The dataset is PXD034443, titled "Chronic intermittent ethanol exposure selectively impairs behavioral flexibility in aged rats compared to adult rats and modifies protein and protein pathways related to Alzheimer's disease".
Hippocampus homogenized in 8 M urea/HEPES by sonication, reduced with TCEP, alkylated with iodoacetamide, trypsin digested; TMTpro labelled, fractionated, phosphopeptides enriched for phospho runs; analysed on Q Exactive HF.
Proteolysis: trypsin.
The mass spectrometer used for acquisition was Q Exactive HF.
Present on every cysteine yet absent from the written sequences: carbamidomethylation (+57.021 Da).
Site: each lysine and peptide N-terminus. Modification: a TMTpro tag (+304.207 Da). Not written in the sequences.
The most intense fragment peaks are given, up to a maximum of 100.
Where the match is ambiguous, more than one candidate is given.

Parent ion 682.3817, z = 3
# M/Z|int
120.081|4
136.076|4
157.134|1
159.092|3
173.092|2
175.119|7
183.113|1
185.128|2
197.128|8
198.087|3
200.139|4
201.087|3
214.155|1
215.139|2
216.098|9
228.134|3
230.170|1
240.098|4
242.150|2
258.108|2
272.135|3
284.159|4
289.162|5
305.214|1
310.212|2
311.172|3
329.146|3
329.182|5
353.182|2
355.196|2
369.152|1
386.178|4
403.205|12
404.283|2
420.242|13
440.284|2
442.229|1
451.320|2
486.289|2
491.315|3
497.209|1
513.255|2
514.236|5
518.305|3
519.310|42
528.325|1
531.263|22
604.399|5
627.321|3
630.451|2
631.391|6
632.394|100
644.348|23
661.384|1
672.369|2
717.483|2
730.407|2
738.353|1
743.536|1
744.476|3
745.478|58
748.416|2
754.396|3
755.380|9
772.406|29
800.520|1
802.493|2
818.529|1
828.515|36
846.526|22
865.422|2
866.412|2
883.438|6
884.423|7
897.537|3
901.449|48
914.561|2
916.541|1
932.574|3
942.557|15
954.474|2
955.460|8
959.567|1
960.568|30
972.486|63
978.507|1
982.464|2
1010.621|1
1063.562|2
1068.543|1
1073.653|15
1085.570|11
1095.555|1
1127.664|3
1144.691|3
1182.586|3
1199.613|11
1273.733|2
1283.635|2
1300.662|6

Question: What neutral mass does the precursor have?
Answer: 2044.123 Da. Working: subtract the proton mass 1.00728 from the m/z, then multiply by 3.

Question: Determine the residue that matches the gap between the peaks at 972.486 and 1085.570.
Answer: gap=113.084; residue=leucine or isoleucine (L/I); residue mass=113.084

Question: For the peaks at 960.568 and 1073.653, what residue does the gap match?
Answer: The observed gap, 113.085, agrees with the residue mass of leucine or isoleucine (L/I), 113.084.

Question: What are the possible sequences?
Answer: DVILTNLAEQLQNNR [high, 99%]

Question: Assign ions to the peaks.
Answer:
175.119,y1
289.162,y2
403.205,y3
531.263,y4
644.348,y5
772.406,y6
901.449,y7
972.486,y8
1085.570,y9
1199.613,y10
1300.662,y11
420.242,b1
519.310,b2
632.394,b3
745.478,b4
846.526,b5
960.568,b6
1073.653,b7
1144.691,b8
1273.733,b9
272.135,y2-NH3
386.178,y3-NH3
513.255,y4-H2O
514.236,y4-NH3
627.321,y5-NH3
755.380,y6-NH3
883.438,y7-H2O
884.423,y7-NH3
954.474,y8-H2O
955.460,y8-NH3
1068.543,y9-NH3
1182.586,y10-NH3
1283.635,y11-NH3
828.515,b5-H2O
942.557,b6-H2O
1127.664,b8-NH3
491.315,a2
604.399,a3
717.483,a4
818.529,a5
932.574,a6
157.134,int LA-CO
173.092,int AE-CO
185.128,int LA
197.128,int LT-H2O
198.087,int TN-H2O
200.139,int NL-CO
201.087,int AE
214.155,int QL-CO
215.139,int LT
216.098,int TN
228.134,int NL
240.098,int EQ-H2O
242.150,int QL
258.108,int EQ
311.172,int LTN-H2O
329.146,int AEQ
329.182,int LTN
442.229,int LAEQ
305.214,intact tag

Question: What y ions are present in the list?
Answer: y1, y2, y3, y4, y5, y6, y7, y8, y9, y10 and y11.

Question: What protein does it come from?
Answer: HECT domain E3 ubiquitin protein ligase 4 (Hectd4, A0A8I5ZZM0), residues 893 to 907 (shared; other genes: 1).

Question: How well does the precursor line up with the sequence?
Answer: The m/z calculates to 682.3819, so the error is -0.2 ppm.

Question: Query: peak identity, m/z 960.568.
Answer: The peak at m/z 960.568 comes from b6, that is, the first 6 residues (DVILTN), charge 1+.